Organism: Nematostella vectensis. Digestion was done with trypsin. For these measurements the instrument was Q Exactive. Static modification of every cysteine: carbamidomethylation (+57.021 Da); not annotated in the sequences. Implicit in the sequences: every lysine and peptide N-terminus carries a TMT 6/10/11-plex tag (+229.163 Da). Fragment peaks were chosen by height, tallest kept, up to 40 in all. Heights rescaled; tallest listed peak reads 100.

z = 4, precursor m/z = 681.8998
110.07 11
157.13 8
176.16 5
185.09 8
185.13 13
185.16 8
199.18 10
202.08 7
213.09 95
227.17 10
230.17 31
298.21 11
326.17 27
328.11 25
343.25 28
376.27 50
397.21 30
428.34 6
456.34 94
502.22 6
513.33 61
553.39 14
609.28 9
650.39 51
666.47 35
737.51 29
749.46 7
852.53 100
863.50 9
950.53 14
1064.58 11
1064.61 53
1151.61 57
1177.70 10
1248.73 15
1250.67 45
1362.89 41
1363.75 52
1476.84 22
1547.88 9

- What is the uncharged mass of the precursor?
  Result 2723.570 Da; calc: (m/z − 1.00728) × 4.

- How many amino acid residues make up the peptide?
  Peptide length = 21 residues.

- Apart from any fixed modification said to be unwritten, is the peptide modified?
  The answer is no.

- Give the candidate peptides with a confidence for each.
  LIPLADPDLAILVSNSNVHHK [almost certain, 99%]

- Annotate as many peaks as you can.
    110.07 H immonium
  157.13 internal LA-CO
  185.09 internal DP-CO
  185.13 internal LA
  199.18 internal IL-CO
  202.08 internal SN
  213.09 internal DP
  227.17 internal IL
  230.17 whole tag
  298.21 internal LAI
  326.17 internal PDL
  328.11 internal DPD
  343.25 b1
  376.27 y1
  397.21 internal PLAD
  428.34 a2
  456.34 b2
  513.33 y2
  553.39 b3
  609.28 internal PLADPD
  650.39 y3
  666.47 b4
  737.51 b5
  749.46 y4
  852.53 b6
  863.50 y5
  950.53 y6
  1064.58 y7
  1064.61 b8
  1151.61 y8
  1177.70 b9
  1248.73 b10
  1250.67 y9
  1363.75 y10
  1476.84 y11
  1547.88 y12